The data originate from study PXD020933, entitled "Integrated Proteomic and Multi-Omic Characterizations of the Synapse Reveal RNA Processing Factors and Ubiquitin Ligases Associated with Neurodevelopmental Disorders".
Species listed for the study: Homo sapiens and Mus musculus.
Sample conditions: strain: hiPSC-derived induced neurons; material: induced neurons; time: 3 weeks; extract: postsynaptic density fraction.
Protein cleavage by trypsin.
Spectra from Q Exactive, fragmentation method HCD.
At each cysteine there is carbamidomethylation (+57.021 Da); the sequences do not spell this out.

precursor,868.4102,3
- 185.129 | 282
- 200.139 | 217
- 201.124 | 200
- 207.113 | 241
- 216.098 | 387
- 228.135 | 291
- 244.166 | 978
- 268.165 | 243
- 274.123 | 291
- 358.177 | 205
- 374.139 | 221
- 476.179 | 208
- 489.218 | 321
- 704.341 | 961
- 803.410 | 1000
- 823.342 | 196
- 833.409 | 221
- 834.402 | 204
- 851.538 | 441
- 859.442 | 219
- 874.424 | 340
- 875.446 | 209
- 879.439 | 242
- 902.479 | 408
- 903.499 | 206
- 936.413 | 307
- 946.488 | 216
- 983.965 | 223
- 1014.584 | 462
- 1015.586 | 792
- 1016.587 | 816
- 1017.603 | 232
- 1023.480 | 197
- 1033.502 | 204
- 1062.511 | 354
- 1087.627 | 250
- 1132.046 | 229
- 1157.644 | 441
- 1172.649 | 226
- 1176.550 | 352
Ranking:
- SQMESM(ox)LISGYALNCVVGSQGMPK [0.75]
- SQM(ox)ESMLISGYALNCVVGSQGMPK [0.15]
Positional isomers that this scan does not fully resolve.
From protein: T-complex protein 1 subunit alpha (TCP1, P17987); Location: 204-227; Protein's organism: Homo sapiens; Measured neutral mass: 2602.209 Da
What each peak is, taking the likeliest candidate:
- 216.10: b2
- 244.17: y2
- 358.18: y3-NH3
- 476.18: b4
- 704.34: y7
- 803.41: y8
- 823.34: b7
- 834.40: y16²⁺
- 902.48: y9
- 936.41: b8
- 1062.51: y10
- 1176.55: y11